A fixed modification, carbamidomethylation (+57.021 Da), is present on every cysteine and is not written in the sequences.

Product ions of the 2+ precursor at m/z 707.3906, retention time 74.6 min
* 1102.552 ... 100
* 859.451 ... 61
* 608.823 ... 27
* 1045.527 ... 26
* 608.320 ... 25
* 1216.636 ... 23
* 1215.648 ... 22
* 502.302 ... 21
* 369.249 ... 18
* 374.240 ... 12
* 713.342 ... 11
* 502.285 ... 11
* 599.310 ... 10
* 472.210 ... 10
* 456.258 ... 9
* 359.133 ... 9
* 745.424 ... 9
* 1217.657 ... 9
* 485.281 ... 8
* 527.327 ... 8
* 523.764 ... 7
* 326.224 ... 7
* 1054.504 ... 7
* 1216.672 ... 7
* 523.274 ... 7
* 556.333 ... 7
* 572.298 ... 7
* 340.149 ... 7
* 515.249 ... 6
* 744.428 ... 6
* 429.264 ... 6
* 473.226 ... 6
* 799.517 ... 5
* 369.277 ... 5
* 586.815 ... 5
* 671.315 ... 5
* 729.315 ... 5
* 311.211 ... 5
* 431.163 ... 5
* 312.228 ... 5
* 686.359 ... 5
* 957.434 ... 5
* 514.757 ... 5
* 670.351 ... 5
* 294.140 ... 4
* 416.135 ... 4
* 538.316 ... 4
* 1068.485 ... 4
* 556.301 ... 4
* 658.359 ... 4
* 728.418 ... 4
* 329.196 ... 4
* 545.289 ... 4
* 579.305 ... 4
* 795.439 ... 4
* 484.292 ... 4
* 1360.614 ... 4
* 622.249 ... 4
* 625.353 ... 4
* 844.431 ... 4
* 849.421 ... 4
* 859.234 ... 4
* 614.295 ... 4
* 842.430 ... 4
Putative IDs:
1) VVLGWDELQNLK [99%]
Precursor error: +0.2 ppm
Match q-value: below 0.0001
From protein: L-arabinose isomerase (araA, A5FKW3)
Location: 166-177
Peak assignments: 312.228 (b3), 359.133 (GWD internal), 369.249 (b4), 374.240 (y3), 456.258 (VLGW internal), 485.281 (y4-NH3), 502.302 (y4), 514.757 (y8-NH3++), 523.274 (y8++), 599.310 (y10-H2O++), 608.320 (y10++), 608.823 (y10++ iso1), 670.351 (b6), 744.428 (y6), 842.430 (y7-NH3), 859.451 (y7), 1045.527 (y8), 1102.552 (y9), 1215.648 (y10)

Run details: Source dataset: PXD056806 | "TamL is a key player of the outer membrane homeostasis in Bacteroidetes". Origin (species): Flavobacterium johnsoniae. Proteins were proteolysed with trypsin. Acquisition instrument: timsTOF Pro.